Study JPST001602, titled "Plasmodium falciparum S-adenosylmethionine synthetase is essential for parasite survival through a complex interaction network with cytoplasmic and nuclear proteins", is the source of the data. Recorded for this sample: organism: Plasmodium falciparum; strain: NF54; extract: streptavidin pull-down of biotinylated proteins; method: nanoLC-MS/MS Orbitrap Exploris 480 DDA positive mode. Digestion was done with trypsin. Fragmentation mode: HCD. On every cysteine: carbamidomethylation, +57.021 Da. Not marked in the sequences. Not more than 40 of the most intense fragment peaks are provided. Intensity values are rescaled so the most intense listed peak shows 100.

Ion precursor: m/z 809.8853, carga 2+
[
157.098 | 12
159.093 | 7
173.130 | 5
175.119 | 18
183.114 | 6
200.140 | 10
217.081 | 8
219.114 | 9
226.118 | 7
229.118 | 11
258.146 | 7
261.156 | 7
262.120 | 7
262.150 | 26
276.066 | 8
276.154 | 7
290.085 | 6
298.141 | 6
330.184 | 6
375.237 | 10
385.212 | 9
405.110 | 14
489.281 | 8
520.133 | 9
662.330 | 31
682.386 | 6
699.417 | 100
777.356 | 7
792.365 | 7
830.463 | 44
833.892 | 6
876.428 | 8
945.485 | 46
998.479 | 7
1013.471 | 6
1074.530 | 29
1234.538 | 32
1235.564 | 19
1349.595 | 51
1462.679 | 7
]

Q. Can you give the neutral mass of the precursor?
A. Mass (neutral) 1617.756 Da, computed as (m/z − 1.00728) × 2.

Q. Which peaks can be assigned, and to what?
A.
b2: 157.098
y1: 175.119
int ID: 229.118
y2: 262.150
int DC: 276.066
int CE: 290.085
y3: 375.237
b4: 385.212
int DCE: 405.110
y4: 489.281
int DCED: 520.133
y6-NH3: 682.386
y6: 699.417
y7: 830.463
y8: 945.485
y9: 1074.530
y10: 1234.538
y11: 1349.595
y12: 1462.679

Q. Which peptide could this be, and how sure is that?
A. GVIDCEDMPLNISR
Probability correct: 99%
Runners-up: none

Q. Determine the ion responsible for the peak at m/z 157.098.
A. You are looking at b2 at m/z 157.098, which corresponds to the first 2 residues (GV), charge 1+.